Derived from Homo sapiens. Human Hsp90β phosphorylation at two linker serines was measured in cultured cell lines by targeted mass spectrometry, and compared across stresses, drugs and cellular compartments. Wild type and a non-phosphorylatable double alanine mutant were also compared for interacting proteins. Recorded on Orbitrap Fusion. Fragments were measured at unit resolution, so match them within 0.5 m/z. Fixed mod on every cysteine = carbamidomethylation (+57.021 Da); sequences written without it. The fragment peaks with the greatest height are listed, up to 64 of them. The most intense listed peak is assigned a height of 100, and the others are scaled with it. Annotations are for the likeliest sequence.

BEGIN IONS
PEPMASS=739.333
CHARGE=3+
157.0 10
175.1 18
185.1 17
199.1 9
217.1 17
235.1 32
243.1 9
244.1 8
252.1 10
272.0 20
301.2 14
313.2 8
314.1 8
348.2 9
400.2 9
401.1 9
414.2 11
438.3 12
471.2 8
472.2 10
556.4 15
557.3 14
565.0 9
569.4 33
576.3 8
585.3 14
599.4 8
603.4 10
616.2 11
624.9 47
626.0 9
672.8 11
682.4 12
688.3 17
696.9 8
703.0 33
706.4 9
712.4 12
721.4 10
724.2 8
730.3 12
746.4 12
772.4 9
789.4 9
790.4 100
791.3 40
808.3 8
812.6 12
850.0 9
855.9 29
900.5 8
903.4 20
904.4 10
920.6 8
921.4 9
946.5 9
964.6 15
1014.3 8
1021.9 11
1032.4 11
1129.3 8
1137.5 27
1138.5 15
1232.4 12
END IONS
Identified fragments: 185.1: y1 +R[Label:13C(6)15N(4)], 313.2: y2 +Q, 400.2: y3 +S, 556.4: y5 +GV, 790.4: y7 +PH, 903.4: y8 +L, 1137.5: y10 +PH, 569.4: y10++, 812.6: y14++, 855.9: y15++ +S, 920.6: y16++ +E, 1021.9: y18++ +DS, 175.1: b2 +SS, 624.9: y11-H2O++, 272.0: b3-H2O, 157.0: b2-H2O or y2++, 791.3: y7 isotope, 904.4: y8 isotope, 1138.5: y10 isotope
ID: SSDSESNENEPHLPHGVSQR[Label:13C(6)15N(4)]
Est. probability: 0.99
Explained intensity: 47% | Backbone bonds with an ion: 11 of 19 | Source protein: Zinc phosphodiesterase ELAC protein 2 (ELAC2, Q9BQ52) | Protein positions: 212-231 | Protein's organism: Homo sapiens | Precursor neutral mass: 2214.977 Da